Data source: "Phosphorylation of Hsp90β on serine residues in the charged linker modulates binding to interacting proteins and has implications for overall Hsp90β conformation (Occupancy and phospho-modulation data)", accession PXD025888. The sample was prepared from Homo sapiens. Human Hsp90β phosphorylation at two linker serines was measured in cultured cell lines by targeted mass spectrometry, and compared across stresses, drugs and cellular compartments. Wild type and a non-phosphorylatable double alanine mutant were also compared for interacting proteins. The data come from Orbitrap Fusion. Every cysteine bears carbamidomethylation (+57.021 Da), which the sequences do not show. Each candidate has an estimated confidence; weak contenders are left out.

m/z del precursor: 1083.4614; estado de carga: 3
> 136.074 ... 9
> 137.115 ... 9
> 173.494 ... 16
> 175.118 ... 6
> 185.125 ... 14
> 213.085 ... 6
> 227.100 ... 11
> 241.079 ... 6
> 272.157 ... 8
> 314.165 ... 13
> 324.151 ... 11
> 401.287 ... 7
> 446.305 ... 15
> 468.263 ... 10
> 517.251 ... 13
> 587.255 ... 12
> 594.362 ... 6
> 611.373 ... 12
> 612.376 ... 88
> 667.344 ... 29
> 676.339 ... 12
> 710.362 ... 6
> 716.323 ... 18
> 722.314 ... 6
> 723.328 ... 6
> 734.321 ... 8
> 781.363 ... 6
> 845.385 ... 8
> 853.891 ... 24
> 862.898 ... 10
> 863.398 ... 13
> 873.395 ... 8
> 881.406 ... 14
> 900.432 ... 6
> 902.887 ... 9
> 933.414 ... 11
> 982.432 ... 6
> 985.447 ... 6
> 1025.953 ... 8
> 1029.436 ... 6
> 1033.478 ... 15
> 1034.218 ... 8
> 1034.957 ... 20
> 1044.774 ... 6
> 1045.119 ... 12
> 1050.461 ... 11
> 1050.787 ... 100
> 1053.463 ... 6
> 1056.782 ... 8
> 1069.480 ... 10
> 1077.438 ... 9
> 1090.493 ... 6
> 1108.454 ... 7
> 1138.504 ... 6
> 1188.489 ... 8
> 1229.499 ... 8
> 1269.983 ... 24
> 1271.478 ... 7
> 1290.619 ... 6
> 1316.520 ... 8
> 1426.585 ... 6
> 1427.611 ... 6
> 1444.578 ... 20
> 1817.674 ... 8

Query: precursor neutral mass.
M = (m/z − 1.00728) × 3 = 3247.362 Da.

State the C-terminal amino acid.
R, that is, arginine.

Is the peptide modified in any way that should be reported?
Yes - a heavy SILAC label on R2, a heavy SILAC label on R3, phosphorylation on S5 and a heavy SILAC label on R27.

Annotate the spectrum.
y1: 185.125
internal-PE: 227.100
y2: 314.165
internal-PPE: 324.151
b3: 446.305
b8-H3PO4²⁺: 468.263
b8²⁺: 517.251
y5: 587.255
b5-H3PO4: 612.376
b11-H3PO4²⁺: 667.344
b5: 710.362
b11²⁺: 716.323
internal-PPEPWD: 722.314
y6: 734.321
b13²⁺: 845.385
b14-H3PO4²⁺: 853.891
y7-H2O: 863.398
y7: 881.406
b14²⁺: 902.887
y8: 982.432
b8: 1033.478
precursor-H3PO4³⁺: 1050.787
y9: 1069.480
precursor-H2O³⁺: 1077.438
y19²⁺: 1108.454
y10: 1229.499
y22²⁺: 1269.983
y11: 1316.520
y13-H2O: 1426.585
y13-NH3: 1427.611
y13: 1444.578
y16: 1817.674

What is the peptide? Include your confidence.
LR(+10)R(+10)PS(ph)PPEPWDEEDGASCSTFFGSEER(+10)
P(correct): 99%

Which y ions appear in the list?
y1, y2, y5, y6, y7, y8, y9, y10, y11, y13, y16, y19 and y22.

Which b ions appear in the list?
b3, b5, b8, b11, b13 and b14.